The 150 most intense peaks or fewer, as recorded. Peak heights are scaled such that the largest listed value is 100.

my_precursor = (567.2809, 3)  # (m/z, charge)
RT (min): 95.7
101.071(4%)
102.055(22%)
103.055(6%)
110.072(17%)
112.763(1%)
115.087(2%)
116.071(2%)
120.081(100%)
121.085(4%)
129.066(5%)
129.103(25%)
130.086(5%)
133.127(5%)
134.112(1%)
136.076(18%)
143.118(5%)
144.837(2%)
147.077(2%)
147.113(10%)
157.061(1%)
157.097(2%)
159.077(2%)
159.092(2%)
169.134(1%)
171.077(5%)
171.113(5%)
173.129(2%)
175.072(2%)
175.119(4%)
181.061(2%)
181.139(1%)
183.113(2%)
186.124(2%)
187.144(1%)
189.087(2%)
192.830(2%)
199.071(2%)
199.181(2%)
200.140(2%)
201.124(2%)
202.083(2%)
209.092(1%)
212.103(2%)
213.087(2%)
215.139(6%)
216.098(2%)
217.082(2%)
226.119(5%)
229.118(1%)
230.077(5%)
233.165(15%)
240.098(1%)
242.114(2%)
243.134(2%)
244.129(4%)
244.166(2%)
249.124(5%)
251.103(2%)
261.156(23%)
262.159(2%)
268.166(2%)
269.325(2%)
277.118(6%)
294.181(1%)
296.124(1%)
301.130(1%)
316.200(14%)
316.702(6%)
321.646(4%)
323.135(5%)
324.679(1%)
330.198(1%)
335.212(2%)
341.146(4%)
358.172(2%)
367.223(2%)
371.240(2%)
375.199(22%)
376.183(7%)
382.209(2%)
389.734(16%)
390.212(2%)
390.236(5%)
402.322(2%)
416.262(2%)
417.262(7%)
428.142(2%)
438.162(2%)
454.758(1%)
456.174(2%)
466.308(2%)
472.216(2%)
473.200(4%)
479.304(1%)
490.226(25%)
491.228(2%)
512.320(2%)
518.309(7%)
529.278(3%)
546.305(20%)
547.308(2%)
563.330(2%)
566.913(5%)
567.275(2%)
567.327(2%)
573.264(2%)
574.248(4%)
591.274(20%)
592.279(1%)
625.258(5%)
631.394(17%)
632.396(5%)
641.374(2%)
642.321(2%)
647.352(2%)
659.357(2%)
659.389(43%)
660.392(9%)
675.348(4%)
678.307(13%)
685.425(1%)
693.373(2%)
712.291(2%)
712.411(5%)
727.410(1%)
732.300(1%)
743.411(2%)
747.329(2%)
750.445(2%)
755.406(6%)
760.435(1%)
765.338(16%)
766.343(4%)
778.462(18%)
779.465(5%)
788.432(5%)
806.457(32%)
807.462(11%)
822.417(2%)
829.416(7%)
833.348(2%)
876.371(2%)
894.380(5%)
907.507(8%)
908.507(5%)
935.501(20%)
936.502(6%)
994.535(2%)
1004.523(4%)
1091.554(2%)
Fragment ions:
Imm-F	120.081
b5	659.389
b6	806.457
y4	490.226
y1-H2O	129.103
Imm-E	102.055
b4	546.305
b7	935.501
y5	591.274
a6	778.462
a5	631.394
y7	765.338
a2	233.165
y6	678.307
b6 isotope	807.462
y1	147.113
b5 isotope	660.392
a7	907.507
y3	376.183
b3	417.262
a4	518.309
b7 isotope	936.502
internal EL-CO	215.139
internal FE	277.118
internal FE-CO	249.124
a6 isotope	779.465
a7 isotope	908.507
a5 isotope	632.396
y1-NH3	130.086
internal ST-H2O	171.077
internal NN(deam)	230.077
y8	894.380
Imm-F isotope	121.085
y2-NH3	244.129
y5-NH3	574.248
y4-NH3	473.200
b8-H2O	1004.523
y7 isotope	766.343
b4-NH3	529.278
internal SS-CO	147.077
internal SS	175.072
internal ES-H2O	199.071
y5-H2O	573.264
internal EL	243.134
y8-H2O	876.371
y3-H2O	358.172
y4 isotope	491.228
y7-H2O	747.329
b4 isotope	547.308
internal ST	189.087
internal NN(deam)-CO	202.083
b5-H2O	641.374
internal IREL	512.320
b9-H2O	1091.554
y4-H2O	472.216
internal TN	216.098
internal ES	217.082
b5++	330.198
y5 isotope	592.279
internal SS-H2O	157.061
First choice: FIRELFESSTNN(deam)NK
Conf.: fair
Next best: FIRELFESSTN(deam)NNK [speculative]
The fragments leave the site open.
Protein: Unconventional myosin-VI (MYO6, Q9UM54); Protein positions: 616-629; Measured neutral mass: 1698.821 Da

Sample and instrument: Species sampled: Homo sapiens. Sample details: material: T lymphocyte nuclei; silac mix: resting vs IL-2 stimulated 5 min. Cleaved with trypsin. These are HCD spectra.